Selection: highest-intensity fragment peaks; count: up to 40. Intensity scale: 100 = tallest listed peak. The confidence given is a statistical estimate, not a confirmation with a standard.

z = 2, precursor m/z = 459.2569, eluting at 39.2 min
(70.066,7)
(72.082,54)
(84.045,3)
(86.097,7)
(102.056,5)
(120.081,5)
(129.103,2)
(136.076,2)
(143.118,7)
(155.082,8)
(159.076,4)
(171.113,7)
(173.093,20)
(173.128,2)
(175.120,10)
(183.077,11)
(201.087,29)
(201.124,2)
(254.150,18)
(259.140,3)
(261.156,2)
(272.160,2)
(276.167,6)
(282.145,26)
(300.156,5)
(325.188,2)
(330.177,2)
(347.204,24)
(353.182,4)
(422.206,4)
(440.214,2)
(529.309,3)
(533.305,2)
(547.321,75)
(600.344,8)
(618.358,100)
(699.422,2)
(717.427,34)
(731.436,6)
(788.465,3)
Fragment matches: 175.12 y1 | 276.17 y2 | 347.20 y3 | 547.32 y5 | 618.36 y6 | 717.43 y7 | 788.47 y8 | 201.09 b2 | 300.16 b3 | 259.14 y2-NH3 | 330.18 y3-NH3 | 529.31 y5-H2O | 600.34 y6-H2O | 699.42 y7-H2O | 183.08 b2-H2O | 282.15 b3-H2O | 353.18 b4-H2O | 440.21 b5-H2O | 102.06 a1 | 173.09 a2 | 272.16 a3 | 143.12 internal AV-CO | 159.08 internal AS | 171.11 internal AV | 173.13 internal SL-CO | 201.12 internal SL | 72.08 Imm-V | 84.05 Imm-E-H2O | 86.10 Imm-L/I
What it could be:
* EAVASLATR (0.99)
Modifications: none | Calculated monoisotopic mass: 916.4978 Da | Mass error: +1.6 ppm | Bonds covered: 7 of 8

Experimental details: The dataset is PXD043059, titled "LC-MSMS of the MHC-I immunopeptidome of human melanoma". Organism of origin: Homo sapiens. Experimental condition: extract: MHC class I immunoprecipitated peptides. Protease digestion: not performed. The instrument was orbitrap.